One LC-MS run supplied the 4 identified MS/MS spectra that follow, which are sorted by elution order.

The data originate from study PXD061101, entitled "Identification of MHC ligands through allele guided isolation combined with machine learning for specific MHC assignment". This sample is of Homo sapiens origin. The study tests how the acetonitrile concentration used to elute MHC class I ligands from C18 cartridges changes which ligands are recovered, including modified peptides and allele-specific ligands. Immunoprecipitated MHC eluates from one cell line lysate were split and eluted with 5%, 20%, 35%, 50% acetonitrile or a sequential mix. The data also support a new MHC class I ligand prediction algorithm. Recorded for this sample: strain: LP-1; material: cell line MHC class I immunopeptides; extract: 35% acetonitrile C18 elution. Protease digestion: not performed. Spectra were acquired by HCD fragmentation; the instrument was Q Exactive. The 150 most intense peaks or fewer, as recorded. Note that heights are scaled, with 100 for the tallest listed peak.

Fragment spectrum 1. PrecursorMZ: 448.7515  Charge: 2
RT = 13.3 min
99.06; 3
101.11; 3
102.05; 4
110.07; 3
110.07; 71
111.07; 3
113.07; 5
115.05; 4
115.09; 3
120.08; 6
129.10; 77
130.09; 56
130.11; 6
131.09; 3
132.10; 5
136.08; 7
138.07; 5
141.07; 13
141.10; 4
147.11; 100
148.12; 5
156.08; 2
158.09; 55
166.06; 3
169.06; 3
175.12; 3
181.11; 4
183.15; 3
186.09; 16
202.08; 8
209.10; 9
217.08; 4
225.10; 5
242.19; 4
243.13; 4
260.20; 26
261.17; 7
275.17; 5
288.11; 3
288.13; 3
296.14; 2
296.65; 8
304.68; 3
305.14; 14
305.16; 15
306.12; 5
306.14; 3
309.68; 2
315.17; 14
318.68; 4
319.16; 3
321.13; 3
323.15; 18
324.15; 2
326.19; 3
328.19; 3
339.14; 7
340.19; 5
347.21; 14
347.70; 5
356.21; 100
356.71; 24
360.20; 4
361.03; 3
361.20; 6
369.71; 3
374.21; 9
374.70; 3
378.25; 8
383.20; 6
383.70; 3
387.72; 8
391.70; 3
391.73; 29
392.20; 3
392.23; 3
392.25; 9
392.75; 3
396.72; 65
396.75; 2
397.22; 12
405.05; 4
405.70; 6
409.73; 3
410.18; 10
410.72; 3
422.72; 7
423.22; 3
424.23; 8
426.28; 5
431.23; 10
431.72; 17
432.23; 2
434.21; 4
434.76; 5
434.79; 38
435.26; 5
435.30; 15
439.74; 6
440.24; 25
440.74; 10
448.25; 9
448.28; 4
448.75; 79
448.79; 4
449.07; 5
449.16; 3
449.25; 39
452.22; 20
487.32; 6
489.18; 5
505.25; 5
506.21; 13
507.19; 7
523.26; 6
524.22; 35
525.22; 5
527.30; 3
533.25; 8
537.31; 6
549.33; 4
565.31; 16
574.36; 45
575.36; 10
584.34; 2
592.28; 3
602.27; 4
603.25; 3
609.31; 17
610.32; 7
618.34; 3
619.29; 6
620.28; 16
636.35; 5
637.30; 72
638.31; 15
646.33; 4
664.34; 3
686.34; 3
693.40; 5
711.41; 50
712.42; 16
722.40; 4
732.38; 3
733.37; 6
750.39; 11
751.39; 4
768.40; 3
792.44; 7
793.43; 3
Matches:
  NAHSNILK [near certain, 99%]
Calculated mass: 895.4876 Da; Precursor mass error: +1.0 ppm; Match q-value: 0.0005; Order taken from the database: none
Ion assignments: y1+ at 147.11; y2+ at 260.20; y4+ at 487.32; y5+ at 574.36; y6+ at 711.41; y6++ at 356.21; y7++ at 391.73; b2+ at 186.09; b3+ at 323.15; b4+ at 410.18; b5+ at 524.22; b6+ at 637.30; b6++ at 319.16; b7+ at 750.39; y1-H2O+ at 129.10; y1-NH3+ at 130.09; y2-H2O+ at 242.19; y6-H2O+ at 693.40; y6-H2O++ at 347.21; b2-NH3+ at 169.06; b3-H2O+ at 305.14; b3-NH3+ at 306.12; b5-H2O+ at 506.21; b5-NH3+ at 507.19; b6-H2O+ at 619.29; b6-NH3+ at 620.28; b7-H2O+ at 732.38; b7-NH3+ at 733.37; a2+ at 158.09; a6+ at 609.31; a7+ at 722.40; parent-H2O++ at 439.74; parent-NH3++ at 440.24; parent++ at 448.75; internal AH-CO at 181.11; internal SN at 202.08; internal AH at 209.10; internal HS at 225.10; internal AHS at 296.14; internal SNI at 315.17; internal HSN-H2O at 321.13; internal HSN at 339.14; internal HSNI at 452.22; imm. K at 101.11; imm. H at 110.07; imm. H isotope at 111.07; y1-H2O+ isotope at 130.11; y1-NH3+ isotope at 131.09; y1+ isotope at 148.12; b3-H2O+ isotope at 306.14; b3+ isotope at 324.15; y6-H2O++ isotope at 347.70; y6++ isotope at 356.71; parent-NH3++ isotope at 440.74; b5+ isotope at 525.22; y5+ isotope at 575.36; b6+ isotope at 638.31; y6+ isotope at 712.42; b7+ isotope at 751.39

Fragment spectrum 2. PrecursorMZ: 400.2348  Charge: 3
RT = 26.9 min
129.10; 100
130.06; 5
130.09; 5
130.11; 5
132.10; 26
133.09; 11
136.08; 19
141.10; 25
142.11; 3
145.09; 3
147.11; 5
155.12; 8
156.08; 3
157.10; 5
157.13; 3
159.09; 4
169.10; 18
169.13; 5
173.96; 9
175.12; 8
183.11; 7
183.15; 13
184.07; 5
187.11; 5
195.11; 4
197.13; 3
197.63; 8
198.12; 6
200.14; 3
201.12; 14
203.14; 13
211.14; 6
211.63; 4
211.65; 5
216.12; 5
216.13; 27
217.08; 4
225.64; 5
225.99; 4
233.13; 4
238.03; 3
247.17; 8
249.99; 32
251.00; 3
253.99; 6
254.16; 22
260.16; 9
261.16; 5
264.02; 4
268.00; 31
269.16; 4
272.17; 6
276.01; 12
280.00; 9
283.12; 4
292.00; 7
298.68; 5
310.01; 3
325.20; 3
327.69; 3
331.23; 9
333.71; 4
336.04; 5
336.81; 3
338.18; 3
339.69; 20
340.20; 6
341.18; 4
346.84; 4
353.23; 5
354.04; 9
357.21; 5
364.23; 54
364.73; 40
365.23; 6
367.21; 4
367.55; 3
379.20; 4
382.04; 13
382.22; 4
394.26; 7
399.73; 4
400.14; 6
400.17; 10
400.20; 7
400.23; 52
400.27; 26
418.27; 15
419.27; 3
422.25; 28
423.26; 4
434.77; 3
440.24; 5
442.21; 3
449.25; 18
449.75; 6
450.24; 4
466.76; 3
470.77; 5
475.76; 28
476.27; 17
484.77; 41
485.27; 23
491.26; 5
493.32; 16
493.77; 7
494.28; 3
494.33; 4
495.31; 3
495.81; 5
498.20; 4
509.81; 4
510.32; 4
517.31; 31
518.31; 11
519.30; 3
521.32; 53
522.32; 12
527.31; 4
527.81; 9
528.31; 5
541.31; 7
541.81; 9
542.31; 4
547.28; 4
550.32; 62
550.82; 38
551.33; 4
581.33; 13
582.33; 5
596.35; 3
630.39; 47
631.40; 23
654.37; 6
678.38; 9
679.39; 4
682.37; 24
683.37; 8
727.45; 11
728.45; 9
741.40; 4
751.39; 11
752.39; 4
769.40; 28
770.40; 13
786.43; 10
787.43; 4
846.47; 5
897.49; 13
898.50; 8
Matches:
  VPRPAPYSKAL [near certain, 99%]
Calculated mass: 1197.6870 Da; Precursor mass error: -3.7 ppm; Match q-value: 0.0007; Order taken from the database: none
Ion assignments: y1+ at 132.10; y2+ at 203.14; y3+ at 331.23; y4+ at 418.27; y5+ at 581.33; y6+ at 678.38; y6++ at 339.69; y8+ at 846.47; y10++ at 550.32; y10+++ at 367.21; b2+ at 197.13; b3+ at 353.23; b4++ at 225.64; b5+ at 521.32; b5++ at 261.16; y4-NH3++ at 201.12; y10-H2O++ at 541.31; y10-NH3++ at 541.81; a2+ at 169.13; a5+ at 493.32; internal RPA at 325.20; internal YSK at 379.20; internal PRPA at 422.25; internal YSKA at 450.24; internal PRPAP at 519.30; internal PYSKA at 547.28; internal PRPAPY at 682.37; imm. Y at 136.08; y6++ isotope at 340.20; y10+++ isotope at 367.55; y4+ isotope at 419.27; internal PRPA isotope at 423.26; a5+ isotope at 494.33; b5+ isotope at 522.32; y10-NH3++ isotope at 542.31; y10++ isotope at 550.82; y5+ isotope at 582.33; y6+ isotope at 679.39; internal PRPAPY isotope at 683.37

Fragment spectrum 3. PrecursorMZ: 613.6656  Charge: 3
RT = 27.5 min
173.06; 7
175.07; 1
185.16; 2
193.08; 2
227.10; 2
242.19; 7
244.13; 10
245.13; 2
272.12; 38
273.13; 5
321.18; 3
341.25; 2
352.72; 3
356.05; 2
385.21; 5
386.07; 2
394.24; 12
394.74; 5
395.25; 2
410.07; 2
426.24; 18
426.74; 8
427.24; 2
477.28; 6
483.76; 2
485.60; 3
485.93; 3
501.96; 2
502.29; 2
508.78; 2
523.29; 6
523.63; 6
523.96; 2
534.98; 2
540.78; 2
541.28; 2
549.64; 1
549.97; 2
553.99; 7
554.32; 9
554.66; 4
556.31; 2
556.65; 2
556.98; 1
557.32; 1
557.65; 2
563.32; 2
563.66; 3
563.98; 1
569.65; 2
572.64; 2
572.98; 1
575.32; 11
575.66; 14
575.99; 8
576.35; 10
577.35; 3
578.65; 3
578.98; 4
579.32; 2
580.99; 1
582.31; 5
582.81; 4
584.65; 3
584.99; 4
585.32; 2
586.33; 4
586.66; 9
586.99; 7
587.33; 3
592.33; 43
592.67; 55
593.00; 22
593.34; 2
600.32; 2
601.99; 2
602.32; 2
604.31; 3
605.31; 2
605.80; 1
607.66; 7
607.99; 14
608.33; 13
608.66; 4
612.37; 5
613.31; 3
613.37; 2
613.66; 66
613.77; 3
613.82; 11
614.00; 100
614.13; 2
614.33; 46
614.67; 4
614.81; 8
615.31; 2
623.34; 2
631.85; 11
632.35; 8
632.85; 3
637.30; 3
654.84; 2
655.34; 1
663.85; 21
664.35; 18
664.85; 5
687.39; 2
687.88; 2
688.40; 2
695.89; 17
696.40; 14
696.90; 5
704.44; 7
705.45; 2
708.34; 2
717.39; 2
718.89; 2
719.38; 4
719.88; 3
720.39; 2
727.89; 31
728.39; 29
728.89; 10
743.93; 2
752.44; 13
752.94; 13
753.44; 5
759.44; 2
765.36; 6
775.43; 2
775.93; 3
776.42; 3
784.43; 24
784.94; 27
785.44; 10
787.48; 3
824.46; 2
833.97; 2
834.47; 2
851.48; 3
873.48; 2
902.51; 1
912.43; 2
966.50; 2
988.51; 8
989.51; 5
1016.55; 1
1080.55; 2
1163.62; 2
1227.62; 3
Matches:
  DGVIKVFNDM(+15.99)KVRKSS [near certain, 99%]
Calculated mass: 1837.9720 Da; Precursor mass error: +1.6 ppm; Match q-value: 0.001; Order taken from the database: none
Ion assignments: y2+ at 193.08; y3+ at 321.18; y4+ at 477.28; y5+ at 576.35; y6+ at 704.44; y6++ at 352.72; y7+ at 851.48; y7++ at 426.24; y8+ at 966.50; y8++ at 483.76; y9+ at 1080.55; y9++ at 540.78; y10+ at 1227.62; y11++ at 663.85; y12++ at 727.89; y13++ at 784.43; y13+++ at 523.29; y14++ at 833.97; y14+++ at 556.31; y15+++ at 575.32; b2+ at 173.06; b3+ at 272.12; b4+ at 385.21; b7+ at 759.44; b8+ at 873.48; b9+ at 988.51; y2-H2O+ at 175.07; y7-CH4SO+ at 787.48; y7-CH4SO++ at 394.24; y8-CH4SO+ at 902.51; y9-CH4SO+ at 1016.55; y9-CH4SO++ at 508.78; y10-CH4SO+ at 1163.62; y10-NH3++ at 605.80; y11-CH4SO++ at 631.85; y11-H2O++ at 654.84; y12-CH4SO++ at 695.89; y12-H2O++ at 718.89; y12-NH3++ at 719.38; y13-CH4SO++ at 752.44; y13-H2O++ at 775.43; y13-NH3++ at 775.93; a3+ at 244.13; parent-CH4SO+++ at 592.33; parent-H2O+++ at 607.66; parent-NH3+++ at 607.99; parent+++ at 613.66; internal IK at 242.19; internal VIK at 341.25; a3+ isotope at 245.13; b3+ isotope at 273.13; y7-CH4SO++ isotope at 394.74; y7-CH4SO++ 2nd isotope at 395.25; y7++ isotope at 426.74; y7++ 2nd isotope at 427.24; y13+++ isotope at 523.63; y13+++ 2nd isotope at 523.96; y9++ isotope at 541.28; y14+++ isotope at 556.65; y14+++ 2nd isotope at 556.98; y14+++ 3rd isotope at 557.32; y15+++ isotope at 575.66; y15+++ 2nd isotope at 575.99; y5+ isotope at 577.35; parent-CH4SO+++ isotope at 592.67; parent-CH4SO+++ 2nd isotope at 593.00; parent-CH4SO+++ 3rd isotope at 593.34; parent-NH3+++ isotope at 608.33; parent-NH3+++ 2nd isotope at 608.66; parent+++ isotope at 614.00; parent+++ 2nd isotope at 614.33; parent+++ 3rd isotope at 614.67; y11-CH4SO++ isotope at 632.35; y11-CH4SO++ 2nd isotope at 632.85; y11-H2O++ isotope at 655.34; y11++ isotope at 664.35; y11++ 2nd isotope at 664.85; y12-CH4SO++ isotope at 696.40; y12-CH4SO++ 2nd isotope at 696.90; y6+ isotope at 705.45; y12-NH3++ isotope at 719.88; y12-NH3++ 2nd isotope at 720.39; y12++ isotope at 728.39; y12++ 2nd isotope at 728.89; y13-CH4SO++ isotope at 752.94; y13-CH4SO++ 2nd isotope at 753.44; y13-NH3++ isotope at 776.42; y13++ isotope at 784.94; y13++ 2nd isotope at 785.44; y14++ isotope at 834.47; b9+ isotope at 989.51

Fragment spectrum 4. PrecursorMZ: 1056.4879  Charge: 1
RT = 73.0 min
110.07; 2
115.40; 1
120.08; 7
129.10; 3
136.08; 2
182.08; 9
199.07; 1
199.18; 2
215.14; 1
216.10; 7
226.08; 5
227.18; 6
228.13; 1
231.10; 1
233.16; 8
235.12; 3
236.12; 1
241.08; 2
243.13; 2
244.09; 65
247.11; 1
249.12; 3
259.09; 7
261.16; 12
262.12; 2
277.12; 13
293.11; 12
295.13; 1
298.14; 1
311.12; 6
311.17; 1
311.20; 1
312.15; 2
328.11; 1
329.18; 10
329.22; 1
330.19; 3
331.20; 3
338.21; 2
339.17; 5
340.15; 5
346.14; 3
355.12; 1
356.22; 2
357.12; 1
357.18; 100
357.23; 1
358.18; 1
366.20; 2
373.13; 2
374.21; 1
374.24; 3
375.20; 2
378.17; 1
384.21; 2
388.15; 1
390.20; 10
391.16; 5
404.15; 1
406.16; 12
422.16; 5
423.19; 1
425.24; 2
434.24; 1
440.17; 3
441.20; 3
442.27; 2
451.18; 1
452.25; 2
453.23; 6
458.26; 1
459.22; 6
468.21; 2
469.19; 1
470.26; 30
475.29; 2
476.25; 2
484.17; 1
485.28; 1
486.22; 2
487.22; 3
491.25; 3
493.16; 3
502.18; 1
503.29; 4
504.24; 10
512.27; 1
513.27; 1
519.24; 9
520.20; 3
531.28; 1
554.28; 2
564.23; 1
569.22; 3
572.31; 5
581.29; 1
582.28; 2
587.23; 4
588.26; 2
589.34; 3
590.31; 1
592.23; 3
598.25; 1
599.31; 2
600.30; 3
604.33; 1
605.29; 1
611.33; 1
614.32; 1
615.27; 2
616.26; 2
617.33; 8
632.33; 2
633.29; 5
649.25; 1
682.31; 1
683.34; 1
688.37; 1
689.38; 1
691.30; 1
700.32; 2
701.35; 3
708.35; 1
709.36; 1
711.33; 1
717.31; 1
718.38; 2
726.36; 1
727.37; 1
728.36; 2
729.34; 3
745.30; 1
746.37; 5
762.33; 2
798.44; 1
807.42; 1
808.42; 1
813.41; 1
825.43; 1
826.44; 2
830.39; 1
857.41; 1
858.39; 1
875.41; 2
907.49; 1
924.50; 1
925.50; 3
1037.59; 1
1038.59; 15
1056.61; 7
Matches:
  NEILFEEY [near certain, 99%]
Calculated mass: 1055.4811 Da; Precursor mass error: -0.5 ppm; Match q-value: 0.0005; Order taken from the database: N1-E2
Ion assignments: y1+ at 182.08; y2+ at 311.12; y3+ at 440.17; y4+ at 587.23; y5+ at 700.32; y6+ at 813.41; b2+ at 244.09; b3+ at 357.18; b4+ at 470.26; b5+ at 617.33; b6+ at 746.37; b7+ at 875.41; y2-H2O+ at 293.11; y3-H2O+ at 422.16; y4-H2O+ at 569.22; y5-H2O+ at 682.31; b4-H2O+ at 452.25; b4-NH3+ at 453.23; b5-NH3+ at 600.30; b6-H2O+ at 728.36; b6-NH3+ at 729.34; b7-H2O+ at 857.41; b7-NH3+ at 858.39; a2+ at 216.10; a3+ at 329.18; a4+ at 442.27; a6+ at 718.38; internal IL-CO at 199.18; internal EI-CO at 215.14; internal IL at 227.18; internal EE-CO at 231.10; internal LF-CO at 233.16; internal EE-H2O at 241.08; internal EI at 243.13; internal FE-CO at 249.12; internal EE at 259.09; internal LF at 261.16; internal FE at 277.12; internal EIL-H2O at 338.21; internal EIL at 356.22; internal ILF at 374.24; internal FEE-H2O at 388.15; internal LFE at 390.20; internal FEE at 406.16; internal EILF at 503.29; internal LFEE at 519.24; imm. F at 120.08; imm. Y at 136.08; b3+ isotope at 358.18